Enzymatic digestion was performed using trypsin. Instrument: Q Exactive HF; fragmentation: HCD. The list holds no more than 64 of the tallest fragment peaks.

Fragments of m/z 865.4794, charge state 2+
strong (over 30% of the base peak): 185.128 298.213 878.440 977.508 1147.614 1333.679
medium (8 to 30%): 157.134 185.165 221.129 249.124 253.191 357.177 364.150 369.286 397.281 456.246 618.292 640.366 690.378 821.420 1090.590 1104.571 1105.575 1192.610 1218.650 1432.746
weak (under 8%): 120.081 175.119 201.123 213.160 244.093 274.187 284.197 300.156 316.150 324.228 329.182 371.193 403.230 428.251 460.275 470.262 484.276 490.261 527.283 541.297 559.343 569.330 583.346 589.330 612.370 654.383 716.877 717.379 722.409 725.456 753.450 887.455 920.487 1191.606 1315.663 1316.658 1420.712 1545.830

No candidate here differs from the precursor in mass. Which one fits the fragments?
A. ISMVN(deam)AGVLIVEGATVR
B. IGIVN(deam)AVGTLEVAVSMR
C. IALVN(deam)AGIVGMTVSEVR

Choice C (IALVN(deam)AGIVGMTVSEVR).

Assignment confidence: 99%
Peak labels: a2 (157.134) | y1 (175.119) | b2 (185.128) | internal LV-CO (185.165) | internal TV (201.123) | internal LV (213.160) | internal N(deam)AG (244.093) | y2 (274.187) | internal ALV (284.197) | b3 (298.213) | internal VSE (316.150) | internal N(deam)AGI (357.177) | a4 (369.286) | b4 (397.281) | y3 (403.230) | y4 (490.261) | b6 (583.346) | y5 (589.330) | a7 (612.370) | b7 (640.366) | y6 (690.378) | y14(2+) (716.877) | y14(2+) M+1 (717.379) | a8 (725.456) | b8 (753.450) | y7 (821.420) | y8 (878.440) | y9 (977.508) | y10 (1090.590) | y11 (1147.614) | y12 (1218.650) | y13-H2O (1315.663) | y13-NH3 (1316.658) | y13 (1333.679) | y14 (1432.746) | y15 (1545.830)